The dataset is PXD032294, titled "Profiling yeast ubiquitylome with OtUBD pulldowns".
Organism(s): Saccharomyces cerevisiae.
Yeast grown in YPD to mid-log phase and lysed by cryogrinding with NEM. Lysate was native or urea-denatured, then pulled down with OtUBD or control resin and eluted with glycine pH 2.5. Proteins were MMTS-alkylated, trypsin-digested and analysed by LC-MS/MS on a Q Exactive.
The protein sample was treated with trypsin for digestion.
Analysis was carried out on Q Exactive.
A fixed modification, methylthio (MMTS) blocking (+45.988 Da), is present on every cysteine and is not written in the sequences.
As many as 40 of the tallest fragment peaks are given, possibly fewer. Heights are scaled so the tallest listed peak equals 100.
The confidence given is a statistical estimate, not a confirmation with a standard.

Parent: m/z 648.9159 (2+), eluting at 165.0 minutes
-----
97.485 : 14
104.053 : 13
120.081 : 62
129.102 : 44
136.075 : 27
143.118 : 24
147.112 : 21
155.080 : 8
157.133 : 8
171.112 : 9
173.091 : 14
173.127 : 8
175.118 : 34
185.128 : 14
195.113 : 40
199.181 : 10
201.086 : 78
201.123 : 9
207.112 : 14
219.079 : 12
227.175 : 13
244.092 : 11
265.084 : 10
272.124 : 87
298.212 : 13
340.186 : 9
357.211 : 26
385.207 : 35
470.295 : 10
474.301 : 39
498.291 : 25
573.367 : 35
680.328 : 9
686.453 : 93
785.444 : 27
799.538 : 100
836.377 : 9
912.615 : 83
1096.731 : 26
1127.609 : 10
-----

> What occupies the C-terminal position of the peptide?
Residue: arginine (R).

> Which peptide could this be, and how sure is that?
AEALLILVSIVR 99%

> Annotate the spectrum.
157.13 = int. AL-CO | 173.09 = a2 | 173.13 = int. SI-CO | 175.12 = y1 | 185.13 = int. AL | 199.18 = int. LL-CO | 201.09 = b2 | 201.12 = int. SI | 227.18 = int. LL | 272.12 = b3 | 298.21 = int. ALL | 357.21 = a4 | 385.21 = b4 | 470.30 = a5 | 474.30 = y4 | 498.29 = b5 | 573.37 = y5 | 686.45 = y6 | 799.54 = y7 | 912.62 = y8 | 1096.73 = y10

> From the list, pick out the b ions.
b2, b3, b4 and b5.

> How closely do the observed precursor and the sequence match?
Error -0.3 ppm vs. calculated m/z 648.9161.

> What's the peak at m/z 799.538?
The signal at m/z 799.538 corresponds to y7, namely the last 7 residues (ILVSIVR), charge 1+.

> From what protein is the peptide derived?
Coatomer subunit beta (SEC26, P41810), residues 593 to 604.